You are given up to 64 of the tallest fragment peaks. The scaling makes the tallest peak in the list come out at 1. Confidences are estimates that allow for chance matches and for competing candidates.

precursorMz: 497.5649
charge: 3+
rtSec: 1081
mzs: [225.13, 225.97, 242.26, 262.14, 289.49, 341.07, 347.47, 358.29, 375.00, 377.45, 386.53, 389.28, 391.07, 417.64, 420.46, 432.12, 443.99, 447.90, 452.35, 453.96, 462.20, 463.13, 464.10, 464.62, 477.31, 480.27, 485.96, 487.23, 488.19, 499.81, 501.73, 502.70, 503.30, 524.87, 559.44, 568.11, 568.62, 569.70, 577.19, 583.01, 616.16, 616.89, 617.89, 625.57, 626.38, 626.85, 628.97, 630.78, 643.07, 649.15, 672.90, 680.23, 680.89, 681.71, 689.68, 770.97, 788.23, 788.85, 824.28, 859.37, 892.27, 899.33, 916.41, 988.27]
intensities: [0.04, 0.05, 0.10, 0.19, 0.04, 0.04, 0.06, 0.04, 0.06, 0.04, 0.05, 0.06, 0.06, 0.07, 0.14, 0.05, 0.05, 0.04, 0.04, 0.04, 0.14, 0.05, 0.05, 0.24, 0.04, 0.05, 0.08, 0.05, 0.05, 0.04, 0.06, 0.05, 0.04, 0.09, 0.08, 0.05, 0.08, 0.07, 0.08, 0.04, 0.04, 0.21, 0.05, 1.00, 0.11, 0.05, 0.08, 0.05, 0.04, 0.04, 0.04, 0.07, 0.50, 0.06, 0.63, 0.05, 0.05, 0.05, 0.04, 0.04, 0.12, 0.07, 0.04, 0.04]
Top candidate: LQNSRDEADAESR [very strong, 99%]
Formula: C57H95N21O26 | Precursor mass error: -1.9 ppm | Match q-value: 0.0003 | Order not fixed by the main ion series: N3-S4, E7-A8, S12-R13
Fragment assignments: y(11)++ at 625.57; y(12)++ at 689.68; y(2) at 262.14; y(4) at 462.20; y(8) at 892.27; b(2) at 242.26; y(9)++ at 524.87; y(5) at 577.19; y(3) at 391.07; y(7)++ at 389.28; y(4) iso1 at 463.13

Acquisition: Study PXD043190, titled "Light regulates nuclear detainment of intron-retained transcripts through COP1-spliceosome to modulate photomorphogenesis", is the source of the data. The specimen is from Arabidopsis thaliana. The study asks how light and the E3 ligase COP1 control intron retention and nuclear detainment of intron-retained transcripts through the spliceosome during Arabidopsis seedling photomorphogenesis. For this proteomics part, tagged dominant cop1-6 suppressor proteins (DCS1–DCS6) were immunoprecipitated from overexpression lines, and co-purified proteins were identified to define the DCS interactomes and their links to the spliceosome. Recorded for this sample: genotype: DCS5 overexpression (YFP tag); treatment: immunoprecipitation bait DCS5 (YFP tag). For digestion, trypsin was used. Acquisition details: instrument Orbitrap Fusion, fragmentation HCD. Fragment m/z values are accurate only to about 0.5.